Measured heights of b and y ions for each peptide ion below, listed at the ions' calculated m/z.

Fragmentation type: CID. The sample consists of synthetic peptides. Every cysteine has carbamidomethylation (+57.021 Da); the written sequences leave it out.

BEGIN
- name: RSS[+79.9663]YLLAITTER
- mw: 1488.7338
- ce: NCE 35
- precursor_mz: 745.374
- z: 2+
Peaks
    244.140 <90> "b(2)+"
    304.162 <20> "y(2)+"
    405.209 <50> "y(3)+"
    411.139 <10> "b(3)+"
    506.257 <320> "y(4)+"
    574.202 <10> "b(4)+"
    619.341 <180> "y(5)+"
    667.324 <30> "y(11)++"
    687.286 <999> "b(5)+"
    690.378 <370> "y(6)+"
    800.370 <210> "b(6)+"
    803.462 <260> "y(7)+"
    871.407 <160> "b(7)+"
    916.546 <200> "y(8)+"
    984.491 <200> "b(8)+"
    1079.609 <509> "y(9)+"
    1246.608 <210> "y(10)+"
    1315.629 <40> "b(11)+"
    1333.640 <30> "y(11)+"
END

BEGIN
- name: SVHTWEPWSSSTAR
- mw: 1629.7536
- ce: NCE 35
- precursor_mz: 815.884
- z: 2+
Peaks
    324.167 <80> "b(3)+"
    425.214 <130> "b(4)+"
    434.236 <20> "y(4)+"
    521.268 <30> "y(5)+"
    555.754 <10> "b(9)++"
    599.270 <80> "b(10)++"
    603.781 <10> "y(10)++"
    608.300 <60> "y(6)+"
    611.294 <90> "b(5)+"
    642.786 <10> "b(11)++"
    722.834 <769> "y(12)++"
    740.336 <460> "b(6)+"
    772.368 <30> "y(13)++"
    794.379 <80> "y(7)+"
    837.389 <10> "b(7)+"
    891.432 <999> "y(8)+"
    1020.474 <539> "y(9)+"
    1023.468 <30> "b(8)+"
    1110.500 <20> "b(9)+"
    1197.532 <10> "b(10)+"
    1206.554 <420> "y(10)+"
    1307.601 <380> "y(11)+"
    1444.660 <20> "y(12)+"
    1456.649 <10> "b(13)+"
END

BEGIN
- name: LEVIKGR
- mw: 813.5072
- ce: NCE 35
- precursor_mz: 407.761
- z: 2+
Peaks
    175.119 <20> "y(1)+"
    232.140 <160> "y(2)+"
    237.163 <10> "y(4)++"
    243.134 <649> "b(2)+"
    286.698 <669> "y(5)++"
    342.202 <360> "b(3)+"
    351.219 <250> "y(6)++"
    360.235 <380> "y(3)+"
    455.286 <50> "b(4)+"
    473.319 <579> "y(4)+"
    572.388 <999> "y(5)+"
    701.430 <60> "y(6)+"
END

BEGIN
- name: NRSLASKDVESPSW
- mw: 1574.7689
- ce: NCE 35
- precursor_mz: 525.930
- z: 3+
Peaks
    205.097 <140> "y(1)+"
    292.129 <30> "y(2)+"
    379.219 <20> "b(7)++"
    389.182 <220> "y(3)+"
    436.733 <30> "b(8)++"
    471.267 <30> "b(4)+"
    474.227 <10> "y(8)++"
    476.214 <260> "y(4)+"
    486.267 <140> "b(9)++"
    542.305 <80> "b(5)+"
    550.788 <899> "b(10)++"
    594.304 <569> "b(11)++"
    605.257 <70> "y(5)+"
    629.337 <60> "b(6)+"
    642.831 <130> "b(12)++"
    686.347 <999> "b(13)++"
    731.370 <20> "y(13)++"
    819.352 <10> "y(7)+"
END

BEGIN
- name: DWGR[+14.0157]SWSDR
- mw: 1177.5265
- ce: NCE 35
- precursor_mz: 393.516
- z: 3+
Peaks
    175.119 <20> "y(1)+"
    290.146 <20> "y(2)+"
    302.114 <140> "b(2)+"
    377.178 <250> "y(3)+"
    401.685 <10> "b(6)++"
    439.217 <999> "y(7)++"
    502.715 <20> "b(8)++"
    532.257 <10> "y(8)++"
END

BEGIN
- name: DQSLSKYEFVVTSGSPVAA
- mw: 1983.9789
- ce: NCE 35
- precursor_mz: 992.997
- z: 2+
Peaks
    357.213 <180> "y(4)+"
    444.245 <30> "y(5)+"
    501.267 <60> "y(6)+"
    531.241 <30> "b(5)+"
    549.759 <10> "b(9)++"
    588.299 <140> "y(7)+"
    599.293 <20> "b(10)++"
    648.827 <20> "b(11)++"
    659.336 <40> "b(6)+"
    689.346 <609> "y(8)+"
    699.351 <90> "b(12)++"
    727.880 <20> "y(14)++"
    742.867 <20> "b(13)++"
    771.378 <40> "b(14)++"
    788.415 <629> "y(9)+"
    814.894 <100> "b(15)++"
    822.399 <80> "b(7)+"
    827.938 <60> "y(16)++"
    863.420 <70> "b(16)++"
    871.454 <30> "y(17)++"
    887.483 <190> "y(10)+"
    912.954 <230> "b(17)++"
    935.483 <300> "y(18)++"
    948.473 <320> "b(18)++"
    951.442 <290> "b(8)+"
    1034.552 <130> "y(11)+"
    1098.510 <240> "b(9)+"
    1163.594 <50> "y(12)+"
    1197.579 <809> "b(10)+"
    1296.647 <999> "b(11)+"
    1326.658 <60> "y(13)+"
    1397.695 <230> "b(12)+"
    1454.753 <20> "y(14)+"
    1484.727 <170> "b(13)+"
    1541.785 <70> "y(15)+"
    1628.780 <320> "b(15)+"
END

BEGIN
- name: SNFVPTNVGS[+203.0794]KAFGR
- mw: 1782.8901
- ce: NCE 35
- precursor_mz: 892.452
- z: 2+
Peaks
    349.151 <310> "b(3)+"
    379.209 <20> "y(3)+"
    448.219 <160> "b(4)+"
    450.246 <50> "y(4)+"
    545.272 <10> "b(5)+"
    578.341 <20> "y(5)+"
    646.320 <10> "b(6)+"
    668.846 <470> "y(11)++"
    718.381 <90> "y(12)++"
    760.362 <30> "b(7)+"
    776.886 <20> "b(13)++"
    805.396 <10> "b(14)++"
    848.936 <50> "y(14)++"
    859.431 <50> "b(8)+"
    868.452 <40> "y(6)+"
    925.474 <110> "y(7)+"
    1024.542 <30> "y(8)+"
    1138.585 <40> "y(9)+"
    1239.633 <30> "y(10)+"
    1336.686 <999> "y(11)+"
    1405.696 <20> "b(12)+"
    1435.754 <20> "y(12)+"
    1552.764 <20> "b(13)+"
    1582.822 <50> "y(13)+"
END

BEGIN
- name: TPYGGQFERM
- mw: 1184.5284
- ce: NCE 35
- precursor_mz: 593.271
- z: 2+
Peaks
    199.108 <54> "b(2)+"
    306.159 <108> "y(2)+"
    362.171 <135> "b(3)+"
    419.193 <81> "b(4)+"
    435.202 <108> "y(3)+"
    476.214 <27> "b(5)+"
    494.221 <486> "y(8)++"
    518.746 <297> "b(9)++"
    542.748 <999> "y(9)++"
    582.270 <243> "y(4)+"
    710.329 <81> "y(5)+"
    767.350 <243> "y(6)+"
    824.372 <648> "y(7)+"
    880.384 <54> "b(8)+"
    987.435 <378> "y(8)+"
END

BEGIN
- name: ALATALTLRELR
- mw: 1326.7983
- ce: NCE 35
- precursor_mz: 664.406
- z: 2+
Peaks
    256.166 <30> "b(3)+"
    288.203 <679> "y(2)+"
    357.213 <60> "b(4)+"
    394.243 <20> "y(6)++"
    417.246 <100> "y(3)+"
    428.250 <60> "b(5)+"
    450.785 <10> "y(7)++"
    456.287 <10> "b(9)++"
    486.303 <40> "y(8)++"
    536.827 <90> "y(9)++"
    541.334 <60> "b(6)+"
    572.346 <160> "y(10)++"
    573.347 <90> "y(4)+"
    577.351 <40> "b(11)++"
    628.888 <80> "y(11)++"
    642.382 <280> "b(7)+"
    686.431 <40> "y(5)+"
    755.466 <30> "b(8)+"
    787.478 <110> "y(6)+"
    900.562 <100> "y(7)+"
    911.567 <140> "b(9)+"
    971.600 <50> "y(8)+"
    1040.610 <999> "b(10)+"
    1072.647 <20> "y(9)+"
    1143.684 <40> "y(10)+"
    1153.694 <270> "b(11)+"
END

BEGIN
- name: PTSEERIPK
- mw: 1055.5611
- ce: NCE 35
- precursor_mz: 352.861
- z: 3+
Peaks
    147.113 <40> "y(1)+"
    199.108 <90> "b(2)+"
    244.166 <80> "y(2)+"
    257.179 <80> "y(4)++"
    286.140 <20> "b(3)+"
    321.700 <639> "y(5)++"
    357.250 <10> "y(3)+"
    386.222 <10> "y(6)++"
    407.209 <270> "b(7)++"
    415.182 <240> "b(4)+"
    429.738 <490> "y(7)++"
    455.735 <140> "b(8)++"
    480.261 <999> "y(8)++"
    513.351 <10> "y(4)+"
    544.225 <10> "b(5)+"
    642.393 <10> "y(5)+"
    700.326 <20> "b(6)+"
    813.410 <10> "b(7)+"
END

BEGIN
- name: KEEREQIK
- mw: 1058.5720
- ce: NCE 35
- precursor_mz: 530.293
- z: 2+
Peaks
    258.145 <20> "b(2)+"
    260.197 <170> "y(2)+"
    272.148 <60> "b(4)++"
    336.669 <10> "b(5)++"
    387.187 <40> "b(3)+"
    400.698 <210> "b(6)++"
    457.241 <789> "b(7)++"
    466.246 <300> "y(7)++"
    517.298 <30> "y(4)+"
    543.289 <50> "b(4)+"
    672.331 <50> "b(5)+"
    673.399 <20> "y(5)+"
    800.390 <20> "b(6)+"
    802.442 <10> "y(6)+"
    913.474 <999> "b(7)+"
    931.484 <360> "y(7)+"
END